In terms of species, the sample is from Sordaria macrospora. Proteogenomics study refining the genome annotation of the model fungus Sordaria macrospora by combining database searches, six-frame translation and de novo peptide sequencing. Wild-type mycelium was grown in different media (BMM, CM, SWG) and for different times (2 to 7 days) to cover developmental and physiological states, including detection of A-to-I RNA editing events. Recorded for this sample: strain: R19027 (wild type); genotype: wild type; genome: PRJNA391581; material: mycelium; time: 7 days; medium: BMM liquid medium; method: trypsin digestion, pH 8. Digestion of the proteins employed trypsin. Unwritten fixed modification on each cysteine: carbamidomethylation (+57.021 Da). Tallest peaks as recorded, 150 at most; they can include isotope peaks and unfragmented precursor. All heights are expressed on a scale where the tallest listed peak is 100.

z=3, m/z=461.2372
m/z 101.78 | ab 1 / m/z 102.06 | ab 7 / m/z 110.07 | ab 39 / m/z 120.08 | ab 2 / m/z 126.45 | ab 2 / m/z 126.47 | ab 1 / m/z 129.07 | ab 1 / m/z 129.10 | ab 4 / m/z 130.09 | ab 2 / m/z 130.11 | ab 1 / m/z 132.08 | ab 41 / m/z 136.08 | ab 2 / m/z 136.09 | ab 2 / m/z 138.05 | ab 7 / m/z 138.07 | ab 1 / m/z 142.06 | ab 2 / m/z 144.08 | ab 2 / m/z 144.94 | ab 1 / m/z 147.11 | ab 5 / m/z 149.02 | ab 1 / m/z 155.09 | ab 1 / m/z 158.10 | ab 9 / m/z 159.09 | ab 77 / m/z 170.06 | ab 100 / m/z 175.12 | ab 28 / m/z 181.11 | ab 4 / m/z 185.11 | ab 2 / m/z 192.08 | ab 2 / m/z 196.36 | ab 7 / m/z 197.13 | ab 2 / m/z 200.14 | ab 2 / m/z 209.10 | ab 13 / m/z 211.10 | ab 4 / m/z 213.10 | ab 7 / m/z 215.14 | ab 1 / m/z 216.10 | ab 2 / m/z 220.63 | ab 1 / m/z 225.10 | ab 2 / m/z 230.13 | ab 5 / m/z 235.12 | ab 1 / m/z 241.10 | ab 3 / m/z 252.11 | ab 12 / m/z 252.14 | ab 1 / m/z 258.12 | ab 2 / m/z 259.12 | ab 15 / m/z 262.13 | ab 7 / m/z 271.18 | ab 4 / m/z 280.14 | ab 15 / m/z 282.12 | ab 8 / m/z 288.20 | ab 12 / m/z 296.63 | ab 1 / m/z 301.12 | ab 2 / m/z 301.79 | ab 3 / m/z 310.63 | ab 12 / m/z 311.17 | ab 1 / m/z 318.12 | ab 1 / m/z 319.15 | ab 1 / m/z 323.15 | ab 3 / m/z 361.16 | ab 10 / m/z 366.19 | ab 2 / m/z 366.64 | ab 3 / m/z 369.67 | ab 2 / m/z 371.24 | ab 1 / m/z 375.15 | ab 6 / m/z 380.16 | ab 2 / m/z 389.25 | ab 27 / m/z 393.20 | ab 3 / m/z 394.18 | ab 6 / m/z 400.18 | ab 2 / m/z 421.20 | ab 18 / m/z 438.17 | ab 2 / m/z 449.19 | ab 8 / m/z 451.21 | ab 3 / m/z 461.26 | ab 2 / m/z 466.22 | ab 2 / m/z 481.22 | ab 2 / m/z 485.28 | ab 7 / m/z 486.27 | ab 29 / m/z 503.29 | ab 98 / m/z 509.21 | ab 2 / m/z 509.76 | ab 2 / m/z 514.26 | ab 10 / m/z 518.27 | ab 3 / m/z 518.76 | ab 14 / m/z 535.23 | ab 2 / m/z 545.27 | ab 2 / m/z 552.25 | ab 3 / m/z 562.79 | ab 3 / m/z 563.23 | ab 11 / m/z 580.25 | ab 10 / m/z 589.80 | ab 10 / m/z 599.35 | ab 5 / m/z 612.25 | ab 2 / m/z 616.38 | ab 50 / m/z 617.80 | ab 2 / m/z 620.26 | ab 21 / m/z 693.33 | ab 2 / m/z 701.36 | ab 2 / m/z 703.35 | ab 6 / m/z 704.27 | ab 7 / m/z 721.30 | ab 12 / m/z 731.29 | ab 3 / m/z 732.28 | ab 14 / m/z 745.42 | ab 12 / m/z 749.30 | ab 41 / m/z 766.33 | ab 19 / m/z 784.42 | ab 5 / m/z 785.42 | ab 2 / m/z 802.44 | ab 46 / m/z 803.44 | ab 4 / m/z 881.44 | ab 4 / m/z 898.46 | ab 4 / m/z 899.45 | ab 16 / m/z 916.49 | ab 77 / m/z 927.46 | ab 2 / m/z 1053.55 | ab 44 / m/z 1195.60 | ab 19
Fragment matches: 175.12 y1 +R | 288.20 y2 +L | 389.25 y3 +T | 503.29 y4 +N | 616.38 y5 +I | 745.42 y6 +E | 802.44 y7 +G | 916.49 y8 +N | 1053.55 y9 +H | 562.79 y10^2 +A | 1195.60 y11 +A | 258.12 b2 +WA | 466.22 b4 +AH | 319.15 b6^2 +NG | 766.33 b7 +E | 158.10 y1-NH3 | 271.18 y2-NH3 | 371.24 y3-H2O | 485.28 y4-H2O | 486.27 y4-NH3 | 599.35 y5-NH3 | 784.42 y7-H2O | 898.46 y8-H2O | 899.45 y8-NH3 | 518.27 y9-H2O^2 | 518.76 y9-NH3^2 | 589.80 y11-NH3^2 | 563.23 b5-NH3 | 282.12 b5-NH3^2 | 620.26 b6-NH3 | 310.63 b6-NH3^2 | 749.30 b7-NH3 | 375.15 b7-NH3^2 | 230.13 a2 | 181.11 int. AH-CO | 197.13 int. TL-H2O | 209.10 int. AH | 215.14 int. TL | 216.10 int. NT | 252.11 int. HN | 280.14 int. AAH | 301.12 int. NGE | 323.15 int. AHN | 394.18 int. AAHN | 438.17 int. HNGE | 102.06 imm E | 110.07 imm H | 159.09 imm W
Match: WAAHNGEINTLR
Estimated confidence: very strong, 99%
Other contenders: -
Modifications: none
Monoisotopic mass: 1380.6898 Da
Precursor mass error: -0.1 ppm
Share of listed intensity explained: 68%
Bond coverage: 11 of 11
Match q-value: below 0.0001
Taxon: Sordaria macrospora
Neutral mass: 1380.690 Da
Stretches of unproven order: none